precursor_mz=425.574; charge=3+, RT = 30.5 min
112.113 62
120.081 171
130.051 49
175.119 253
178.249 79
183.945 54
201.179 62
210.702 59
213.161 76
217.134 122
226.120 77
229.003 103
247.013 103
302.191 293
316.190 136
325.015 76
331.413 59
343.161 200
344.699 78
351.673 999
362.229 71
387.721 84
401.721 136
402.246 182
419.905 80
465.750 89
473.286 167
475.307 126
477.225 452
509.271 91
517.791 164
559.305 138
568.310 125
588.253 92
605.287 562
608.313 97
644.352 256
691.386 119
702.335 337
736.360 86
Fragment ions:
  175.119 y1
  402.246 y4
  473.286 y5
  644.352 y7
  517.791 y10++
  568.310 y11++
  316.190 b5++
  344.699 b6++
  401.721 b7++
  465.750 b9++
  509.271 y10-NH3++
  559.305 y11-H2O++
  112.113 a1
  213.161 a2
  477.225 int(PHGNA)
First choice: [+26.0157]-ITRPHGNAGAVR 80%

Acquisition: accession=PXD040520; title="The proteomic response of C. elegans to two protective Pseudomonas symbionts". Sampled organism(s): Caenorhabditis elegans. Proteins were subjected to digestion with trypsin. The measurements used Orbitrap Fusion Lumos as the mass spectrometer and HCD for fragmentation.